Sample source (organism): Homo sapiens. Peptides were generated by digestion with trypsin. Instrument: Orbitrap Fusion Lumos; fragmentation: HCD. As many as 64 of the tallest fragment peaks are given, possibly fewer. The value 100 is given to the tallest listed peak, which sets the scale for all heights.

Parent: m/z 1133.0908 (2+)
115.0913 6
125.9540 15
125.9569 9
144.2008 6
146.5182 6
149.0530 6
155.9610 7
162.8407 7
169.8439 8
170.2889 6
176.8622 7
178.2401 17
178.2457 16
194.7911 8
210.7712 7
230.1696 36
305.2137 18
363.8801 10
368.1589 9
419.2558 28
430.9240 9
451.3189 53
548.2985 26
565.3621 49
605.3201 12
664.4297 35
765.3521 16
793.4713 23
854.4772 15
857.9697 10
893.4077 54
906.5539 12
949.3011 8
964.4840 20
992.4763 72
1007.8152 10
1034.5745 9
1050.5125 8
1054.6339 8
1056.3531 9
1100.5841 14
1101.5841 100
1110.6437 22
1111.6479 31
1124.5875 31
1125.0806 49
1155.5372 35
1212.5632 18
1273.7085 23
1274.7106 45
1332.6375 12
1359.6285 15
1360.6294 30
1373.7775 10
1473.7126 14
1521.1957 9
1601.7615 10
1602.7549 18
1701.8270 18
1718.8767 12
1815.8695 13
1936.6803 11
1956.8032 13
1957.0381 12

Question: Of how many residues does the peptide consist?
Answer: A total of 14 residues.

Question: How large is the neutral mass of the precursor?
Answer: 2264.167 Da, found by subtracting 1.00728 from the m/z and multiplying the difference by 2.

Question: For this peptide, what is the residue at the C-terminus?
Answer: K (lysine).

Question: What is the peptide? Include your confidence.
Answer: (tmtpro)-NEGC(cam)QVYGFLEVNK(tmtpro)
Confidence: near certain, 99%
Could also be: nothing close

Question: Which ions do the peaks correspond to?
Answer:
- cleaved tag, 305.2137
- int(YGF), 368.1589
- b1, 419.2558
- y1, 451.3189
- b2, 548.2985
- y2, 565.3621
- b3, 605.3201
- y3, 664.4297
- b4, 765.3521
- y4, 793.4713
- b5, 893.4077
- y5, 906.5539
- a6, 964.4840
- b6, 992.4763
- y7, 1110.6437
- parent-NH3++, 1124.5875
- parent-NH3++ 13C, 1125.0806
- b7, 1155.5372
- b8, 1212.5632
- y8, 1273.7085
- b9, 1359.6285
- b11, 1601.7615
- b11 13C, 1602.7549

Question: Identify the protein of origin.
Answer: Endoplasmic reticulum-Golgi intermediate compartment protein 3 (ERGIC3, Q9Y282), residues 196 to 209.

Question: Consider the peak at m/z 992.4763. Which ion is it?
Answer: The peak at m/z 992.4763 is the ion b6, which here means the first 6 residues (NEGCQV), charge 1+.